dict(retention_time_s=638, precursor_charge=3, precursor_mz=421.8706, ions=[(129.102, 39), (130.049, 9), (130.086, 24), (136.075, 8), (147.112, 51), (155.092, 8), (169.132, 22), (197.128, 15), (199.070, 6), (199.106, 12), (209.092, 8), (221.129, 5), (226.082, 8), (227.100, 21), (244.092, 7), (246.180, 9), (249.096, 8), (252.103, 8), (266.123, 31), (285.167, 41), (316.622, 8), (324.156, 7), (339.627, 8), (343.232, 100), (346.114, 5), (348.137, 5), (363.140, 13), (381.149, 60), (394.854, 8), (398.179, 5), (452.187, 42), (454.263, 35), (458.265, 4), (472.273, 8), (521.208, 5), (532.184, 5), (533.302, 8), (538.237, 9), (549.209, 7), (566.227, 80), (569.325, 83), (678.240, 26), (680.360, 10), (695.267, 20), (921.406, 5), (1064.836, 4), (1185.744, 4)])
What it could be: {"HQDANEPEPVK": "99%"}
Mods: none | Elemental formula: C53H82N16O20 | Theoretical neutral mass: 1262.5891 Da | Precursor mass error: +0.7 ppm | Share of listed intensity explained: 88% | Backbone bonds with an ion: 9 of 10 | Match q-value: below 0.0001 | Protein: Protein sepa-1 (sepa-1, G5EC37) | Protein's organism: Caenorhabditis elegans
Matched peaks: 129.10 (y1-H2O); 130.09 (y1-NH3); 147.11 (y1); 169.13 (int. PV-CO); 197.13 (int. PV); 199.11 (int. EP-CO); 209.09 (int. EP-H2O); 227.10 (int. EP); 244.09 (int. QD); 246.18 (y2); 249.10 (b2-NH3); 266.12 (b2); 285.17 (y5++); 324.16 (int. PEP); 339.63 (b6-NH3++); 343.23 (y3); 348.14 (b6++); 363.14 (b3-H2O); 381.15 (b3); 452.19 (b4); 454.26 (y4-H2O); 472.27 (y4); 538.24 (a5); 549.21 (b5-NH3); 566.23 (b5); 569.33 (y5); 678.24 (b6-NH3); 680.36 (y6-H2O); 695.27 (b6)

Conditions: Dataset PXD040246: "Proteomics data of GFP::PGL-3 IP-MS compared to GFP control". Source organism: Caenorhabditis elegans. The proteins had been digested by trypsin. The measurements used Orbitrap Exploris 480 as the mass spectrometer and HCD for fragmentation.